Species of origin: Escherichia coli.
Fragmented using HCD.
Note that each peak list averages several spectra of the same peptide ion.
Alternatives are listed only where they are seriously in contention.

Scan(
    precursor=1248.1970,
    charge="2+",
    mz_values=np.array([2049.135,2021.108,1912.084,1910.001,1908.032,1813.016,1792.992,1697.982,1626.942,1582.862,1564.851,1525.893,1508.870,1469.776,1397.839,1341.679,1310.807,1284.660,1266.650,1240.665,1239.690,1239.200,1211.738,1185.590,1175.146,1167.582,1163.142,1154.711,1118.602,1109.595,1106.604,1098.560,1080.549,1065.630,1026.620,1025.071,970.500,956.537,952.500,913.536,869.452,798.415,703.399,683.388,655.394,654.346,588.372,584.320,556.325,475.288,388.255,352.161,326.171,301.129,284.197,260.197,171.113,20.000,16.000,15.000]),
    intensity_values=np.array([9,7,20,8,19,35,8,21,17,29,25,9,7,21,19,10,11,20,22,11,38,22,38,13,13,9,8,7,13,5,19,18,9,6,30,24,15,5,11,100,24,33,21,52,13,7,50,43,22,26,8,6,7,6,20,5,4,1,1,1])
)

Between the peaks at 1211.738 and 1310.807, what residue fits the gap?
The observed gap, 99.069, agrees with the residue mass of valine (V), 99.068.

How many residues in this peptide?
Residues: 23.

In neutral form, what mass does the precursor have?
2494.379 Da, the result of (m/z minus 1.00728) times 2.

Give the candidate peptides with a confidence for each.
GIIYHVDATQSVGKLPIDLSQLK (confidence 99%)

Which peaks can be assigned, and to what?
b2 171.11; y2 260.20; b3 284.20; internal-YH 301.13; internal-PID 326.17; internal-HVD 352.16; y3 388.26; y4 475.29; a5 556.33; b5 584.32; y5 588.37; internal-PIDLSQ 654.35; a6 655.39; b6 683.39; y6 703.40; b7 798.42; b8 869.45; y8 913.54; y18^2 956.54; b9 970.50; y19^2 1025.07; y9 1026.62; b10-18 1080.55; b10 1098.56; y20^2 1106.60; b21-18^2 1109.60; b21^2 1118.60; y10 1154.71; y21^2 1163.14; b11-18 1167.58; b22^2 1175.15; b11 1185.59; y11 1211.74; prec-18^2 1239.20; prec-17^2 1239.69; b12-18 1266.65; b12 1284.66; y12 1310.81; b13 1341.68; y13 1397.84; b14 1469.78; y14-17 1508.87; y14 1525.89; b15-18 1564.85; b15 1582.86; y15 1626.94; y16 1697.98; b17 1792.99; y17 1813.02; b18 1908.03; y18 1912.08; b19 2021.11; y19 2049.14

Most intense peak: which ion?
m/z 913.536 = y8; the last 8 residues (PIDLSQLK), charge 1+.